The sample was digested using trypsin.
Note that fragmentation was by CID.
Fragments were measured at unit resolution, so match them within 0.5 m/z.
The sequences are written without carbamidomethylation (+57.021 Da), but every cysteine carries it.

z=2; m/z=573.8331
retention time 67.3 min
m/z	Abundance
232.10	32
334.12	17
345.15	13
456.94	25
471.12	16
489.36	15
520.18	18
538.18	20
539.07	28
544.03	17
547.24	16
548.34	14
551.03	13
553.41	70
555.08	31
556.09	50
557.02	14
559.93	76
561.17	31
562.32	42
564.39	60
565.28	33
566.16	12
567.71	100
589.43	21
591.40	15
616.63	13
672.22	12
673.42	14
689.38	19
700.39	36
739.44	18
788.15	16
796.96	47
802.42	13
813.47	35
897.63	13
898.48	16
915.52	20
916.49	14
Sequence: SFVLNQLLGR (prob. 99%)
Mods: none | Precursor mass error: -3.5 ppm | Share of listed intensity explained: 22% | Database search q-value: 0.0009 | Neutral mass: 1145.652 Da | Residues the ladder does not order: S1-F2, N5-Q6, G9-R10
Peak identities: 232.10 -> y2; 334.12 -> b3; 345.15 -> y3; 456.94 -> y8(2+); 689.38 -> b6; 700.39 -> y6; 802.42 -> b7; 813.47 -> y7; 898.48 -> b8-NH3; 915.52 -> b8; 916.49 -> b8 isotope